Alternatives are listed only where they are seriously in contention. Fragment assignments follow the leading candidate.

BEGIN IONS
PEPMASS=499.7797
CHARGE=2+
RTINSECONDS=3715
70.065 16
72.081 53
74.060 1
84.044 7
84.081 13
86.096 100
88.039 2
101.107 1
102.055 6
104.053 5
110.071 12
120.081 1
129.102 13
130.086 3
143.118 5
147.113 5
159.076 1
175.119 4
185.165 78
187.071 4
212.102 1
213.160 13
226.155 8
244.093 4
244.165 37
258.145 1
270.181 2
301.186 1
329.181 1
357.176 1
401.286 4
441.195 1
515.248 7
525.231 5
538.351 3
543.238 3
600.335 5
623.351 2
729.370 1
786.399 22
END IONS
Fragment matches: 147.113: y1 +K, 244.165: y2 +P, 600.335: y6, 786.399: y8 +GE, 213.160: b2 +LV, 270.181: b3 +G, 129.102: y1-H2O, 130.086: y1-NH3, 226.155: y2-H2O, 185.165: a2, 159.076: GE-CO internal, 187.071: GE internal, 244.093: GEG internal, 357.176: GEGI internal, 70.065: immonium P, 72.081: immonium V, 84.044: immonium E-H2O, 84.081: immonium K-NH3, 86.096: immonium L/I, 101.107: immonium K, 102.055: immonium E
ID: LVGEGEGIPK [secure, 99%]
Modified residues: none
Formula: C44H75N11O15
Matched intensity: 87%
Bonds covered: 5 of 9
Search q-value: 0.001
Organism: Helicobacter pylori
Stretches of unproven order: L1-V2, G5-I8

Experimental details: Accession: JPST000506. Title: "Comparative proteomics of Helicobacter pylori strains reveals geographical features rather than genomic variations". Recorded for this sample: organism: Helicobacter pylori. Protein digestion was performed with trypsin.